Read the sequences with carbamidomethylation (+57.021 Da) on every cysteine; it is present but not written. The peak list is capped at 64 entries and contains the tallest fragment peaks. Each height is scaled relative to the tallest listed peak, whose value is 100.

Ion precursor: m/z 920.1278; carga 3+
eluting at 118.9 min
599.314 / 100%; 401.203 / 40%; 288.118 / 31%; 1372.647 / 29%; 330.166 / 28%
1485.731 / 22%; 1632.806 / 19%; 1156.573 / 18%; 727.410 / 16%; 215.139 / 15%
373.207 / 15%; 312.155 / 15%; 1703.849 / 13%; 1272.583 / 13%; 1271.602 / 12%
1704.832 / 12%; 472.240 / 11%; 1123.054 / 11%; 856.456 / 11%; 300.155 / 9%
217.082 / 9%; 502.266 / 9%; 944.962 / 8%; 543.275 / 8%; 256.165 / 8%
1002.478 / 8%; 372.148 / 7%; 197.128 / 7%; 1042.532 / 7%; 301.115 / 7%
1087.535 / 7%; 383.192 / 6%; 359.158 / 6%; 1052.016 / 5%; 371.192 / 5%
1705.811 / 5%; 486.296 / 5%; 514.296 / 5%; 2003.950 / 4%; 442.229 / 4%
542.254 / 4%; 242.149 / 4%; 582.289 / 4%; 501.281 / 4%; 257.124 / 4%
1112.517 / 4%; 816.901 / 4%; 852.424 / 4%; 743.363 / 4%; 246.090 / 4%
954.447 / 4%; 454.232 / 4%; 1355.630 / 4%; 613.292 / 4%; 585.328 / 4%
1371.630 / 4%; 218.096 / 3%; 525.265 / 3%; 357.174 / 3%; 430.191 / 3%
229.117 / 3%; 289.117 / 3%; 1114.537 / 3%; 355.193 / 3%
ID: ITDAIAAVDGQAFLTDNWEKPPTER (0.99)
Calculated mass: 2757.3610 Da
Error: +0.2 ppm
Bond coverage: 19 of 24
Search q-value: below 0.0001
Protein: Oxygen-dependent coproporphyrinogen-III oxidase (hemF, Q1LQA7)
Neutral mass: 2757.362 Da
Residues the ladder does not order: I1-T2, G10-Q11, P22-R25
Peak labels:
| m/z | ion |
|---|---|
| 197.128 | b2-H2O |
| 215.139 | b2 |
| 217.082 | internal TD |
| 242.149 | internal AAV |
| 256.165 | internal AIA |
| 257.124 | internal GQA |
| 288.118 | internal TDA |
| 300.155 | internal DAI |
| 301.115 | internal DGQ |
| 312.155 | b3-H2O |
| 330.166 | b3 |
| 371.192 | internal DAIA |
| 373.207 | a4 |
| 383.192 | b4-H2O |
| 401.203 | b4 |
| 502.266 | y4 |
| 582.289 | y5-NH3 |
| 585.328 | b6 |
| 599.314 | y5 |
| 727.410 | y6 |
| 743.363 | y12^2 |
| 816.901 | y13^2 |
| 852.424 | y14^2 |
| 856.456 | y7 |
| 944.962 | y16^2 |
| 1002.478 | y17^2 |
| 1042.532 | y8 |
| 1052.016 | y18^2 |
| 1087.535 | y19^2 |
| 1114.537 | y20-NH3^2 |
| 1123.054 | y20^2 |
| 1156.573 | y9 |
| 1271.602 | y10 |
| 1355.630 | y11-NH3 |
| 1372.647 | y11 |
| 1485.731 | y12 |
| 1632.806 | y13 |
| 1703.849 | y14 |
| 2003.950 | y17 |

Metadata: organism=Cupriavidus metallidurans CH34. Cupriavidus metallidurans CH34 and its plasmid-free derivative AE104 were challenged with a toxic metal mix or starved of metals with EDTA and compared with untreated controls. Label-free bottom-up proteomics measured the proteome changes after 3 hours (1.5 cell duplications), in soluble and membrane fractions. The proteins underwent trypsin digestion. Measured on Orbitrap Exploris 480 (HCD).